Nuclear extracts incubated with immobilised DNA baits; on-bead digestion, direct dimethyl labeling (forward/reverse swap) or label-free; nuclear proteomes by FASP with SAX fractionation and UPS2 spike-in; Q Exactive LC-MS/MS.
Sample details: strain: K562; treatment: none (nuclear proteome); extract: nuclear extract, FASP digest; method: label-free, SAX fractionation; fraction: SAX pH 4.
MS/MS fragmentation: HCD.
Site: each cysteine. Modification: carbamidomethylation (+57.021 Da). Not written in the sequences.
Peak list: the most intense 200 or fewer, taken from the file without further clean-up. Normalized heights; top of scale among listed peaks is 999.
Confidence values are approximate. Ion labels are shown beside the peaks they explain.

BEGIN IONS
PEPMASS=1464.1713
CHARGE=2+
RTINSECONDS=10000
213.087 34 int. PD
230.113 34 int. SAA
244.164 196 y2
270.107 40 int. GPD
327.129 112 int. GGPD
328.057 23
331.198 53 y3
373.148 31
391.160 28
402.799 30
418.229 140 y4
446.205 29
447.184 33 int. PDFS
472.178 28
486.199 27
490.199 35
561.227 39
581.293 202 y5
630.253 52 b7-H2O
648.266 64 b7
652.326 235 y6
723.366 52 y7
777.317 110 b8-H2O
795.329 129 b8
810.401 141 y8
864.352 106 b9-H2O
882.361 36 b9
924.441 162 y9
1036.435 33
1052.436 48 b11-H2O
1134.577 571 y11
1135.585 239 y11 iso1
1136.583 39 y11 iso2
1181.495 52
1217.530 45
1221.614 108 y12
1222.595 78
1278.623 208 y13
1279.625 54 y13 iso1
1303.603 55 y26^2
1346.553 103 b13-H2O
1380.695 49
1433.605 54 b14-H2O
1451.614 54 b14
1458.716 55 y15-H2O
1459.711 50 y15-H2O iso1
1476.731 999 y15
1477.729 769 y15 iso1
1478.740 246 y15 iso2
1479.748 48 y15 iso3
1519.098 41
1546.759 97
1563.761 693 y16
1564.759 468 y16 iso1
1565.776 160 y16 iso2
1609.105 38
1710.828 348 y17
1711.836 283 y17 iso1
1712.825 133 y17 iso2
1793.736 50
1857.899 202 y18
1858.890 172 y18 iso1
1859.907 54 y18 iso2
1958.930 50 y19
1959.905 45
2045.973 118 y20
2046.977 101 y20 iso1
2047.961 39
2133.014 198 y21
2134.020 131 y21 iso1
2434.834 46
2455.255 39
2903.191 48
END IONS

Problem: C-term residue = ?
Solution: Lysine, symbol K.

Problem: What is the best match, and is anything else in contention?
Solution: SAYGGPDFSSTFFSPTGSPLNSAAYSSPK [99%]

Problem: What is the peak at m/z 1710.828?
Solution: m/z 1710.828 corresponds to y17, i.e. the last 17 residues (FSPTGSPLNSAAYSSPK), charge 1+.

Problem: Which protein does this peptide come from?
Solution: Erythroid transcription factor (GATA1, P15976), residues 161 to 189.